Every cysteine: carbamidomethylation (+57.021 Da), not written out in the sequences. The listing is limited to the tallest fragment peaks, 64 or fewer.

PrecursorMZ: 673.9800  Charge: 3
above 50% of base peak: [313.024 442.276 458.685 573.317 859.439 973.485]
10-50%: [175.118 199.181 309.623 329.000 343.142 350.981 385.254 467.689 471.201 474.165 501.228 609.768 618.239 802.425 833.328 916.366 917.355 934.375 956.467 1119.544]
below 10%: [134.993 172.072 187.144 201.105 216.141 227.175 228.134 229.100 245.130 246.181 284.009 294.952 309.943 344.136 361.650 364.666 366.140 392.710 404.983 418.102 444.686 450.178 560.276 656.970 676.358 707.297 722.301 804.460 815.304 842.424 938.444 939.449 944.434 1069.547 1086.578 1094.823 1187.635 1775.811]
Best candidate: PMNQM(ox)SQTLNGQTMGPLR
Conf.: 0.99
Elemental formula: C81H138N26O28S3
Monoisotopic mass: 2018.9336 Da
Precursor error: -7.6 ppm
Backbone bonds with an ion: 13 of 17
Source protein: Mastermind-like protein 2 (MAML2, Q8IZL2)
Position in protein: 1028-1045
Protein's organism: Homo sapiens
Precursor neutral mass: 2018.918 Da
Residues whose order the peaks leave open: P1-M2, S6-Q7, Q12-T13, P16-L17
Marked peaks: internal-NG = 172.072, y1+ = 175.118, a2+ = 201.105, internal-LN = 228.134, b2+ = 229.100, b3+ = 343.142, y3+ = 385.254, y7-H2O++ = 392.710, y4+ = 442.276, b4+ = 471.201, y5+ = 573.317, b5+ = 618.239, y7+ = 802.425, b7+ = 833.328, y8-NH3+ = 842.424, y8+ = 859.439, b8-H2O+ = 916.366, b8-NH3+ = 917.355, b8+ = 934.375, y9-NH3+ = 956.467, y9+ = 973.485, y10-NH3+ = 1069.547, y10+ = 1086.578

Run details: The sample analysed here came from Homo sapiens. Enzymatic digestion was performed using trypsin. Precursors were fragmented using HCD.